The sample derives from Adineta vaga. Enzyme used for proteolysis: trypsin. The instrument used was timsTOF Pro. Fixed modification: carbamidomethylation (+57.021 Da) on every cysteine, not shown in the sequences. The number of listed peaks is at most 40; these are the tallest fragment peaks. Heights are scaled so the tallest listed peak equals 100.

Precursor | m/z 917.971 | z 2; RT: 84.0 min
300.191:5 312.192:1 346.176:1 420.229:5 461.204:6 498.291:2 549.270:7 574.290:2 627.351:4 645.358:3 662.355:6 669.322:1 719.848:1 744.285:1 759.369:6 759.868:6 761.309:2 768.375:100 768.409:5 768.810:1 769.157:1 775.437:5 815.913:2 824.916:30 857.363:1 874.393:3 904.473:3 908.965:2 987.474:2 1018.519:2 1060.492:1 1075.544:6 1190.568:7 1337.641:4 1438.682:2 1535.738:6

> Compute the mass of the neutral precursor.
It comes to 1833.927 Da, via (m/z − 1.00728) × 2.

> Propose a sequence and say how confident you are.
SVLPTFDGNELLECIK [confident]

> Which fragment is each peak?
300.191: b3; 312.192: int. LPT; 346.176: int. PTF; 420.229: y3; 461.204: int. PTFD; 498.291: b5; 549.270: y4; 627.351: b6-H2O; 645.358: b6; 662.355: y5; 669.322: y11++; 719.848: y12++; 759.369: y13-H2O++; 759.868: y13-NH3++; 768.375: y13++; 775.437: y6; 815.913: y14-H2O++; 824.916: y14++; 904.473: y7; 908.965: parent-H2O++; 1018.519: y8; 1060.492: b10; 1075.544: y9; 1190.568: y10; 1337.641: y11; 1438.682: y12; 1535.738: y13